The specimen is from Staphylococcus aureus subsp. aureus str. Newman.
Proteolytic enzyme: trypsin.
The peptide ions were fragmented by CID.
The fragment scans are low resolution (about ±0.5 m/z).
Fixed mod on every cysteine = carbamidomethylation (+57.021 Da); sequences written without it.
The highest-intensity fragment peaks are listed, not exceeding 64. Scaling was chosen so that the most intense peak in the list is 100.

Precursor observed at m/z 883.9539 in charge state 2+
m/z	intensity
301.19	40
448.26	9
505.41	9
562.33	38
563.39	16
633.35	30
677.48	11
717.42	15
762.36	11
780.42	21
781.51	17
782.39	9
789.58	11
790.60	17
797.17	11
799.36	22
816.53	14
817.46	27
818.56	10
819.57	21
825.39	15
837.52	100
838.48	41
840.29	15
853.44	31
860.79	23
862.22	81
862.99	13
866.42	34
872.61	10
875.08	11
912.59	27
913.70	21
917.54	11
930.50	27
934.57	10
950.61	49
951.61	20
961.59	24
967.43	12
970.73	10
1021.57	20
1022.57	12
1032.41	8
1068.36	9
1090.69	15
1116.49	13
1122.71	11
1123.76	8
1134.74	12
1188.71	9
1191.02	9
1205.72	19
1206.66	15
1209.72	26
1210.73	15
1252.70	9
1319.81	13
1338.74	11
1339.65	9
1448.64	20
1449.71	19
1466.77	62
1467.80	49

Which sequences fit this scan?
1. TLDVESTALGFAGGFPGK (very high, 99%)

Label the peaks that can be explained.
301.19 y3+, 448.26 y4+, 505.41 y5+, 562.33 y6+, 563.39 y6+ M+1, 633.35 y7+, 762.36 y8-H2O+, 780.42 y8+, 799.36 b8-H2O+, 817.46 b8+, 818.56 b8+ M+1, 837.52 y9+, 838.48 y9+ M+1, 875.08 parent-H2O++, 912.59 b9-H2O+, 930.50 b9+, 950.61 y10+, 951.61 y10+ M+1, 1021.57 y11+, 1022.57 y11+ M+1, 1122.71 y12+, 1123.76 y12+ M+1, 1134.74 b11+, 1205.72 b12+, 1206.66 b12+ M+1, 1209.72 y13+, 1210.73 y13+ M+1, 1319.81 b14+, 1338.74 y14+, 1339.65 y14+ M+1, 1448.64 b15-H2O+, 1449.71 b15-H2O+ M+1, 1466.77 b15+, 1467.80 b15+ M+1

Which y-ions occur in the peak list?
y3, y4, y5, y6, y7, y8, y9, y10, y11, y12, y13 and y14.

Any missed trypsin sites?
No site was missed.

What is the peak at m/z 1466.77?
The peak at m/z 1466.77 belongs to b15+, i.e. the first 15 residues (TLDVESTALGFAGGF), charge 1+.